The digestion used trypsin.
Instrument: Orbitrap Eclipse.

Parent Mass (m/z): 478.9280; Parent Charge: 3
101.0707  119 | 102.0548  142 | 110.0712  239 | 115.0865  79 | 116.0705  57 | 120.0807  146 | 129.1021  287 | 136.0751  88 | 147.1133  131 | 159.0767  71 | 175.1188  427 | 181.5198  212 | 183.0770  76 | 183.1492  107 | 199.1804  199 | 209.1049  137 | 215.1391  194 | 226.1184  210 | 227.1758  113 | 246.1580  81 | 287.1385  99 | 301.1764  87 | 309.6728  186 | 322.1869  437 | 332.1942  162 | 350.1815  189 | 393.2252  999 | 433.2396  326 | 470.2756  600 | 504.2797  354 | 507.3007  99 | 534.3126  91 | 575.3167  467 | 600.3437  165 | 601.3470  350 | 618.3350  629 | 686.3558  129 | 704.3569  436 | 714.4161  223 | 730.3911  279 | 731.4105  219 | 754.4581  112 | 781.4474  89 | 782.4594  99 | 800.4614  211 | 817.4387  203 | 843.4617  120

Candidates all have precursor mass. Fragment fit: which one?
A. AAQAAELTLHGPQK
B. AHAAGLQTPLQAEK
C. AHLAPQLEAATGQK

(C)
Matches among the b and y ions: 1 for A, 2 for B and 13 for C.

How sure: 99%
Peaks accounted for: {"imm Q": 101.0707, "imm E": 102.0548, "imm H": 110.0712, "y1-H2O": 129.1021, "y1": 147.1133, "internal-TG": 159.0767, "b2": 209.1049, "internal-PQ": 226.1184, "b6(2+)": 309.6728, "b3": 322.1869, "y3": 332.1942, "b4": 393.2252, "y4": 433.2396, "y5": 504.2797, "y6": 575.3167, "b6": 618.3350, "y7-H2O": 686.3558, "y7": 704.3569, "b7": 731.4105, "y8": 817.4387}